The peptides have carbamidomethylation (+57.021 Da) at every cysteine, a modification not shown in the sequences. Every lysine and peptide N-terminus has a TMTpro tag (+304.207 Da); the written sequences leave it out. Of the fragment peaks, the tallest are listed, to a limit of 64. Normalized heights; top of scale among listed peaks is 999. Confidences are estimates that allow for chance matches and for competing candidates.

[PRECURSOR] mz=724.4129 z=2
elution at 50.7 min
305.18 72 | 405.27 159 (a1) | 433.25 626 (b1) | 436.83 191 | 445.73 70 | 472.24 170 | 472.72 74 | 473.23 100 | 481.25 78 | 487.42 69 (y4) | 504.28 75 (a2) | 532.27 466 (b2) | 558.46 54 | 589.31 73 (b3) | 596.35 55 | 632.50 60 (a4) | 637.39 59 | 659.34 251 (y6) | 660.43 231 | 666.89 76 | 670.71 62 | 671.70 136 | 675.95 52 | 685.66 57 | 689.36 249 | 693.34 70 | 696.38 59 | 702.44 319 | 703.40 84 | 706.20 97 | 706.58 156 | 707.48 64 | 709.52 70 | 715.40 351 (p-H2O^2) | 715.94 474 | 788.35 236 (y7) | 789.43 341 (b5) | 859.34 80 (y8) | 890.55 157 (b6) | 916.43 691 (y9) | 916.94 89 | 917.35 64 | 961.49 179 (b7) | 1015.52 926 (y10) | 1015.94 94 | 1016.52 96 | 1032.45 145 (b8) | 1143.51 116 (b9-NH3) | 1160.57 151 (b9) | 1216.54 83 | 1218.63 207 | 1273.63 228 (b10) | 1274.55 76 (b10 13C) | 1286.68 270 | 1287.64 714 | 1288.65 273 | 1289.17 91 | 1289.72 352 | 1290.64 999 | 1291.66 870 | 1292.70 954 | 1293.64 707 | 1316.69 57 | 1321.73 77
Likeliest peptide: QVGAETAAQLR [firm]
Calculated monoisotopic mass: 1446.8115 Da; Explained intensity: 37%; Bond coverage: 10 of 10; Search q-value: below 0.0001; From protein: Phosphoribosylaminoimidazole-succinocarboxamide synthase (purC, A0A291QAU1); Order taken from the database: none

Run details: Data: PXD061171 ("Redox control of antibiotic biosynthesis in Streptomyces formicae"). The biological material was derived from Streptomyces formicae. The sample: material: whole-cell biomass; medium: SFM agar; time: 5 days growth. Enzyme: trypsin. Instrument: Orbitrap Eclipse, CID. Low-resolution MS/MS; allow 0.5 m/z on fragment masses.